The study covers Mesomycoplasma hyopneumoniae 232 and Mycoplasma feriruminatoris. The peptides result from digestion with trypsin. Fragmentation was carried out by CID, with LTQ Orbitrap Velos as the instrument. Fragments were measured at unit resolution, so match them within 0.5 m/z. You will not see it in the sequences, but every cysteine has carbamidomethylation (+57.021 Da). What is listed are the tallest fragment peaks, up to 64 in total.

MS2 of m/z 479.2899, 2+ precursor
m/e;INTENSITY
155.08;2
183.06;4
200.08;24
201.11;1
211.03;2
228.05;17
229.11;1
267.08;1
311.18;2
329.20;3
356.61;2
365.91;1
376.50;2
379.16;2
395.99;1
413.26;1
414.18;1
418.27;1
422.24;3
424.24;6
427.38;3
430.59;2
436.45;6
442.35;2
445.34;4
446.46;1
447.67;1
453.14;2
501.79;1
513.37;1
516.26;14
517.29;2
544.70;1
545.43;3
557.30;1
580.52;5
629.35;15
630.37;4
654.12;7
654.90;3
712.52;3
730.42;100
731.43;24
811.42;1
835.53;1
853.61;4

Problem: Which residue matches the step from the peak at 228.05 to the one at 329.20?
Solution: The gap is 101.15, which matches threonine (T), residue mass 101.05.

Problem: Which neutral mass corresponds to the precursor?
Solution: 956.565 Da, calculated as (m/z − 1.00728) × 2.

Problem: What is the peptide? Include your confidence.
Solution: NITLANIAK
Confidence: 0.99

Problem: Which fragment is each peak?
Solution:
730.42: y7
200.08: a2 or y2-H2O
731.43: y7 isotope
228.05: b2
629.35: y6
516.26: y5
424.24: b4-H2O
445.34: y4
630.37: y6 isotope
329.20: b3
422.24: y8^2+
442.35: b4
517.29: y5 isotope
446.46: y4 isotope